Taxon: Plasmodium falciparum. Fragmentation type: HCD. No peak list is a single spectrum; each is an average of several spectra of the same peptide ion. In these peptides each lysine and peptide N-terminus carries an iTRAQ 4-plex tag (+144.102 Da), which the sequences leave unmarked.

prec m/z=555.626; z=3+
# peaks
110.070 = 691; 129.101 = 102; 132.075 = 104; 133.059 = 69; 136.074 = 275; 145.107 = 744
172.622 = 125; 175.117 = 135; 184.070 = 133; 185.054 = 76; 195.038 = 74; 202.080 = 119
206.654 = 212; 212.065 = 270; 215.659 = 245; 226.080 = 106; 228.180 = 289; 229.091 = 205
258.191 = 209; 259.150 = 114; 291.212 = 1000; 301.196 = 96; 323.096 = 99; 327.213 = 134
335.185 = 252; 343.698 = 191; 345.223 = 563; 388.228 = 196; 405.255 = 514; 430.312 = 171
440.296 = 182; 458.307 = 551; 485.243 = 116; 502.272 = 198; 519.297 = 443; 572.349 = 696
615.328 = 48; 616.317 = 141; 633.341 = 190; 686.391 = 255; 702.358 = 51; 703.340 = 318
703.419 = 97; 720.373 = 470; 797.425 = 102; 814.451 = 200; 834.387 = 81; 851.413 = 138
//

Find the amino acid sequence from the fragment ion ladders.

Precursor m/z 555.626 at 3+ works out to 1663.856 Da neutral mass.

With water plus a proton (19.018) as the starting point, the y ladder from the C-terminus reads:
y1 291.212: +272.194 = K(+144.10)
y2 405.255: +114.043 = N
y3 519.297: +114.042 = N
y4 633.341: +114.044 = N
y5 720.373: +87.032 = S
y6 851.413: +131.040 = M
Whole peptide (MH+) minus the last y ion: 813.45 = residues not identified by this step

For the b series, read from the N-terminus and start from a proton (1.007):
b1 258.191: +257.184 = L/I with the terminal +144.10
b2 345.223: +87.032 = S
b3 458.307: +113.084 = L/I
b4 572.349: +114.042 = N
b5 686.391: +114.042 = N
b6 814.451: +128.060 = Q

Match: ISINNQMSNNNK, calculated mass 1663.856 Da. These steps cannot tell L from I.

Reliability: near certain, 99%
Peak identities: 291.21 is y1, 405.26 is y2, 519.30 is y3, 633.34 is y4, 720.37 is y5, 851.41 is y6, 258.19 is b1, 345.22 is b2, 458.31 is b3, 572.35 is b4, 686.39 is b5, 814.45 is b6, 388.23 is y2-NH3, 502.27 is y3-NH3, 615.33 is y4-H2O, 616.32 is y4-NH3, 702.36 is y5-H2O, 703.34 is y5-NH3, 834.39 is y6-NH3, 327.21 is b2-H2O, 440.30 is b3-H2O, 797.43 is b6-NH3, 430.31 is a3, 184.07 is SN-H2O internal, 202.08 is SN internal, 229.09 is NN internal, 145.11 is whole tag